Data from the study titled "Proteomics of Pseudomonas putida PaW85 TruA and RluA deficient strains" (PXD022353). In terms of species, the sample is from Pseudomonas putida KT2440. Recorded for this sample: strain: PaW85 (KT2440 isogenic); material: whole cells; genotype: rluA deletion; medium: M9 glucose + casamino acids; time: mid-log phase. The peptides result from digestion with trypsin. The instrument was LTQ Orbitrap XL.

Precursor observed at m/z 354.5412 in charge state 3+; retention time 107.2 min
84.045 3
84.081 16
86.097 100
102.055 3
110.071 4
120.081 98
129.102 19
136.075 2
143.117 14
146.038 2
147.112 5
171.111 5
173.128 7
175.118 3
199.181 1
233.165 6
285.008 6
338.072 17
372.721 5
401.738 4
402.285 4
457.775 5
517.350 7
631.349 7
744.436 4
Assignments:
147.112,y1 +K
402.285,y3 +VR
631.349,y5 +ND
744.436,y6 +L
372.721,y6^2
457.775,y8^2 +GL
129.102,y1-18
143.117,GL-28 internal
171.111,GL internal
84.081,imm K-17
86.097,imm L/I
120.081,imm F
Candidate: FGLLNDVRK
Certainty: 0.99
Modified residues: none; Precursor mass error: -1.1 ppm; Matched intensity: 81%; Bonds covered: 5 of 8; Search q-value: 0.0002; Protein match: lipopolysaccharide heptosyltransferase II (waaF, Q88QZ3); Location: 113-121; Species: Pseudomonas putida; Precursor neutral mass: 1060.602 Da